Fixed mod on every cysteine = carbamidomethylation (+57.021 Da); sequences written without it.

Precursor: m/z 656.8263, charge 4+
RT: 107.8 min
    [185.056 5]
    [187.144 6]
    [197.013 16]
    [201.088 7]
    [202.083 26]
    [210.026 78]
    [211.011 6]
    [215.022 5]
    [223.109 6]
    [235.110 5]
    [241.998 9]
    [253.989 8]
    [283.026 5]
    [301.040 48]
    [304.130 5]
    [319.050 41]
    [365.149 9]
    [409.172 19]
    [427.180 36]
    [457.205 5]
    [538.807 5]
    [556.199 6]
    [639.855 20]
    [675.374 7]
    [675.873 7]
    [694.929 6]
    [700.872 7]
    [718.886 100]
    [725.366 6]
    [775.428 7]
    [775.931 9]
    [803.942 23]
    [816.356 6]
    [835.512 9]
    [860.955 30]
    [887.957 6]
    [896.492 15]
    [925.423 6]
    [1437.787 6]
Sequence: SNYASYFANGISATTSGEKLEASKK
Probability correct: 0.90
Measured neutral mass: 2623.276 Da; Order not fixed by the main ion series: S1-N2, A4-F7, S16-K25
Annotated peaks:
b2-NH3	185.056
int EA	201.088
b2	202.083
int YA	235.110
b3	365.149
y10++	538.807
y12++	639.855
y13++	675.374
y13++ iso1	675.873
y14++	718.886
y15++	775.428
y15++ iso1	775.931
y16++	803.942
y17++	860.955
y18-NH3++	887.957
y18++	896.492

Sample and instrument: Proteins were digested with trypsin. Note that the instrument was Q Exactive.